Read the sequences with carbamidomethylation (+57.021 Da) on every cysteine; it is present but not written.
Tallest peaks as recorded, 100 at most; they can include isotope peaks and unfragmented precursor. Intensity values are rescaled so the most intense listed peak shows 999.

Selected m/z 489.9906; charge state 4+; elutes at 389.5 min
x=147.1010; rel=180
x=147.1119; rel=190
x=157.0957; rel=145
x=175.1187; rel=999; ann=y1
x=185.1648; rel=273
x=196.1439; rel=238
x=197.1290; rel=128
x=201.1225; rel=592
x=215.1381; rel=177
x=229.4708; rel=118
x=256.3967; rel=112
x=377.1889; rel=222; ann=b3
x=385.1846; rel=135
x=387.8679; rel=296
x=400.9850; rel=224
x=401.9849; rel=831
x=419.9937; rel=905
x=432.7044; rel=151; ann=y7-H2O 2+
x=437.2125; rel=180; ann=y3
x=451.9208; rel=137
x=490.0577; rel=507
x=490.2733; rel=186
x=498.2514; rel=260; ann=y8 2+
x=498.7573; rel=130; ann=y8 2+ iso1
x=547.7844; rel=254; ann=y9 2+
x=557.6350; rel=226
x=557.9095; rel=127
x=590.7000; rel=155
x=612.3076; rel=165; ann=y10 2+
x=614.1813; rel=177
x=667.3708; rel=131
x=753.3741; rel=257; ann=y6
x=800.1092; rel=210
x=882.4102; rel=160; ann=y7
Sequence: TM[Oxidation]KDELEVIEGMKFDR
P(correct): 0.99
PTMs: oxidation on M2
Calculated monoisotopic mass: 1955.9332 Da
Precursor error: +0.0 ppm
Intensity explained: 30%
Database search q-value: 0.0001
Protein match: Heat shock protein 60 (TRIADDRAFT_54071, B3RR11)
Position in protein: 207-222
Observed mass: 1955.933 Da

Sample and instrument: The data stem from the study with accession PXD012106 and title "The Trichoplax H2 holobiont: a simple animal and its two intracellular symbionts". The sample was obtained from Trichoplax sp. H2. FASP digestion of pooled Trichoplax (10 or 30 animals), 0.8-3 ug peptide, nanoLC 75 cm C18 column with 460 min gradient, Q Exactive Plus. Experimental condition: material: whole animals. Enzyme: trypsin. Precursors were fragmented using HCD.